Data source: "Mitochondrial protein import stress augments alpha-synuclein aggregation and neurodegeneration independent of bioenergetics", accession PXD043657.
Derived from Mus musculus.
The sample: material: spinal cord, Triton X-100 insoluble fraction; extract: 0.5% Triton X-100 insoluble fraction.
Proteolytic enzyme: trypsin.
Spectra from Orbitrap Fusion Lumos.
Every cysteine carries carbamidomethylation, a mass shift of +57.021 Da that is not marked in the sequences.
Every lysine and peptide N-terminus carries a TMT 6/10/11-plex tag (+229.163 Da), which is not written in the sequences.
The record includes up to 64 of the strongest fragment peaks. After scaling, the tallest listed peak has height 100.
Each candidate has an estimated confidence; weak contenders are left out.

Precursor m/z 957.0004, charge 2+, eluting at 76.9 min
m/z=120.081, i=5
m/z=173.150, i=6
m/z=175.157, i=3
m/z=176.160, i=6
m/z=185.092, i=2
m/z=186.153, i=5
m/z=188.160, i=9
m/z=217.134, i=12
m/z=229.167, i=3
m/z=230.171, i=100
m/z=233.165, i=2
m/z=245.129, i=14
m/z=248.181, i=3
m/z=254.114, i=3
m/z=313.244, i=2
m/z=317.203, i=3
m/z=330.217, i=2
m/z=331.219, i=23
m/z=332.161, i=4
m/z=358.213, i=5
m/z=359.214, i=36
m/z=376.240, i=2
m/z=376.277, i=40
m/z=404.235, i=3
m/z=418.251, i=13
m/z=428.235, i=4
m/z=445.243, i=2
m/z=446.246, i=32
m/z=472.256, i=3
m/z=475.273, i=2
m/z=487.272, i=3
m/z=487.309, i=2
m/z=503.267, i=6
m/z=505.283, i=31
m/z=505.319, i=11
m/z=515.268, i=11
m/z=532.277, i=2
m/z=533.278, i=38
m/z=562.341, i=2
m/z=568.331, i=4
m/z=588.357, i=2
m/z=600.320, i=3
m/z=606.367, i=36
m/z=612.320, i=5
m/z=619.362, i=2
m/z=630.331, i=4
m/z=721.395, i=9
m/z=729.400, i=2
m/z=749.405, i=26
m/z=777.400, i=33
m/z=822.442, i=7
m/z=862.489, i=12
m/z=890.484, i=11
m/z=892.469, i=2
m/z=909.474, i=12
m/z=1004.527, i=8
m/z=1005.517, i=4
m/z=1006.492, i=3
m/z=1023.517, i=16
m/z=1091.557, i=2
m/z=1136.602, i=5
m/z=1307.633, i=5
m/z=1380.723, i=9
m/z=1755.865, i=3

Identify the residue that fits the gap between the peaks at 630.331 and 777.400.
A residue mass of 147.068, that of phenylalanine (F), matches the observed gap of 147.069.

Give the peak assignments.
376.28 (y(1) +K) | 505.32 (y(2) +E) | 606.37 (y(3) +T) | 721.40 (y(4) +D) | 822.44 (y(5) +T) | 909.47 (y(6) +S) | 1023.52 (y(7) +N) | 1136.60 (y(8) +I) | 1380.72 (y(10) +PF) | 359.21 (b(1) +E) | 446.25 (b(2) +S) | 533.28 (b(3) +S) | 630.33 (b(4) +P) | 777.40 (b(5) +F) | 890.48 (b(6) +I) | 1004.53 (b(7) +N) | 1091.56 (b(8) +S) | 1307.63 (b(10) +TD) | 487.31 (y(2)-H2O) | 588.36 (y(3)-H2O) | 1006.49 (y(7)-NH3) | 428.24 (b(2)-H2O) | 515.27 (b(3)-H2O) | 612.32 (b(4)-H2O) | 331.22 (a(1)) | 418.25 (a(2)) | 505.28 (a(3)) | 749.41 (a(5)) | 862.49 (a(6)) | 185.09 (int(SP)) | 217.13 (int(PF-CO)) | 245.13 (int(PF)) | 332.16 (int(SPF)) | 358.21 (int(PFI)) | 445.24 (int(SPFI)) | 472.26 (int(PFIN)) | 120.08 (imm(F)) | 230.17 (whole tag)

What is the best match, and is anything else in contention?
ESSPFINSTDTEK (prob. 99%)

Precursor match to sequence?
The deviation from the calculated m/z of 956.9988 is +1.6 ppm.

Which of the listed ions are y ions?
y1, y2, y3, y4, y5, y6, y7, y8 and y10.